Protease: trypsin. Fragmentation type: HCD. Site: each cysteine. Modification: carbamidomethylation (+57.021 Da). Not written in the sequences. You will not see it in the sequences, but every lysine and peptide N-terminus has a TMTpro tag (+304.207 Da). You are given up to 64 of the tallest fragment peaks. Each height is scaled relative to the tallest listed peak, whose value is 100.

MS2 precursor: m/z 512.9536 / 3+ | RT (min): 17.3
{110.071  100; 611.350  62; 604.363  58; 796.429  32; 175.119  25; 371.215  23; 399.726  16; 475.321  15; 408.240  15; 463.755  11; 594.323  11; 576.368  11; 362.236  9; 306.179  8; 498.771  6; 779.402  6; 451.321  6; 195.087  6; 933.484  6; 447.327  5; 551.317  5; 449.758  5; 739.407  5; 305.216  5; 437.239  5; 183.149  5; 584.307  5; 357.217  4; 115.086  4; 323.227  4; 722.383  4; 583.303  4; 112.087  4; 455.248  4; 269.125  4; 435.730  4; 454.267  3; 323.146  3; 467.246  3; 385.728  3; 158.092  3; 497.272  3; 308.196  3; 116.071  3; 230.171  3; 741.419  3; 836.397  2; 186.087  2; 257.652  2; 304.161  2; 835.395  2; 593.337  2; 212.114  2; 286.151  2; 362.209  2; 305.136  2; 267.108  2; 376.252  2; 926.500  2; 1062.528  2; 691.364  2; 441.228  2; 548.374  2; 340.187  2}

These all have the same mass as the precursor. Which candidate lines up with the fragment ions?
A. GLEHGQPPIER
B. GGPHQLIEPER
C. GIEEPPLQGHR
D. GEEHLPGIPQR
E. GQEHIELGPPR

It's A: GLEHGQPPIER.

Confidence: 99%
Peak assignments:
* 110.071 = imm H
* 112.087 = imm R-NH3
* 158.092 = y1-NH3
* 175.119 = y1
* 186.087 = int. GQ
* 195.087 = int. HG
* 257.652 = y4(2+)
* 267.108 = int. EH
* 286.151 = y2-H2O
* 304.161 = y2
* 305.216 = whole tag
* 306.179 = y5(2+)
* 308.196 = int. PPI
* 323.146 = int. HGQ
* 340.187 = int. PIE
* 362.209 = b4-H2O(2+)
* 362.236 = b1
* 371.215 = b4(2+)
* 399.726 = b5(2+)
* 437.239 = int. PPIE
* 447.327 = a2
* 463.755 = b6(2+)
* 467.246 = y8(2+)
* 475.321 = b2
* 497.272 = y4-NH3
* 576.368 = a3
* 593.337 = y5-H2O
* 594.323 = y5-NH3
* 604.363 = b3
* 611.350 = y5
* 722.383 = y6-NH3
* 739.407 = y6
* 741.419 = b4
* 779.402 = y7-NH3
* 796.429 = y7
* 926.500 = b6
* 933.484 = y8
* 1062.528 = y9